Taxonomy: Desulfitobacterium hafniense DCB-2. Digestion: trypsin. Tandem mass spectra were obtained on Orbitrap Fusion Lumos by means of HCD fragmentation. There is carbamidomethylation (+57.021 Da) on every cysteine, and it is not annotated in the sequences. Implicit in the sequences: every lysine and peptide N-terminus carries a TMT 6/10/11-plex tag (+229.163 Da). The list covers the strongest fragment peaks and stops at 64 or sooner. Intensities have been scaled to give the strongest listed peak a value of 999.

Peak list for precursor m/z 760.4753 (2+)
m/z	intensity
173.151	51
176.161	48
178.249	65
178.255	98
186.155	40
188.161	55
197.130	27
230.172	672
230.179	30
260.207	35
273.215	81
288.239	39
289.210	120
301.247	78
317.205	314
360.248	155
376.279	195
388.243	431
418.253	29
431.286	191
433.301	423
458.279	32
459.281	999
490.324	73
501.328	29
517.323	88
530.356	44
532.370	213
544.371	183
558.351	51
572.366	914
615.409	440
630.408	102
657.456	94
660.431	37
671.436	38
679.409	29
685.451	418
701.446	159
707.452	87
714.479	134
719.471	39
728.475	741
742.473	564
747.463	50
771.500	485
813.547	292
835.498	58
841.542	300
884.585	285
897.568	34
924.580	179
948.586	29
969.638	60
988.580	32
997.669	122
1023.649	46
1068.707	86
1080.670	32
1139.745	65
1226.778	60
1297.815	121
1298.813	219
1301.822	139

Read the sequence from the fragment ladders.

Precursor record: m/z 760.4753 | charge 2+ | neutral mass 1518.936 Da.

y series from the C-terminal end, starting value H2O + H+ (19.018):
y1 376.279: +357.261 = K(+229.16)
y2 433.301: +57.022 = G
y3 532.370: +99.069 = V
y4 679.409: +147.039 = M(+15.99)
y ion 835.498: +156.089 = a gap that fits R, or G + V (order open)
y ion 948.586: +113.088 = L/I
Delta (MH+ - last y): 571.36 = a gap that fits R + W, after taking off the terminal +229.16 (order open)

b series, reading in from the N-terminus, initial value a proton (1.007):
b1 317.205: +316.198 = S with the terminal +229.16
b2 388.243: +71.038 = A
b3 459.281: +71.038 = A
b4 572.366: +113.085 = L/I
b5 685.451: +113.085 = L/I
b6 742.473: +57.022 = G
b7 841.542: +99.069 = V
b8 988.580: +147.038 = M(+15.99)
End of the b ladder to MH+ - H2O: 513.35 = a gap that fits K(+229.16) + R (order open)

The peptide comes out as SAALLGVM[+15.9949]VGK, calculated mass 1518.921 Da. Caveat: nothing in these steps tells L from I.

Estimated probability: 0.99
Fragment annotation: 230.172 -> intact tag | 289.210 -> a1+ | 317.205 -> b1+ | 360.248 -> a2+ | 376.279 -> y1+ | 388.243 -> b2+ | 418.253 -> y6++ | 431.286 -> a3+ | 433.301 -> y2+ | 459.281 -> b3+ | 532.370 -> y3+ | 544.371 -> a4+ | 572.366 -> b4+ | 615.409 -> y4-CH4SO+ | 657.456 -> a5+ | 679.409 -> y4+ | 685.451 -> b5+ | 714.479 -> a6+ | 728.475 -> p-CH4SO++ | 742.473 -> b6+ | 771.500 -> y6-CH4SO+ | 813.547 -> a7+ | 835.498 -> y6+ | 841.542 -> b7+ | 884.585 -> y7-CH4SO+ | 924.580 -> b8-CH4SO+ | 948.586 -> y7+ | 988.580 -> b8+ | 997.669 -> y8-CH4SO+ | 1023.649 -> b9-CH4SO+ | 1068.707 -> y9-CH4SO+ | 1080.670 -> b10-CH4SO+ | 1139.745 -> y10-CH4SO+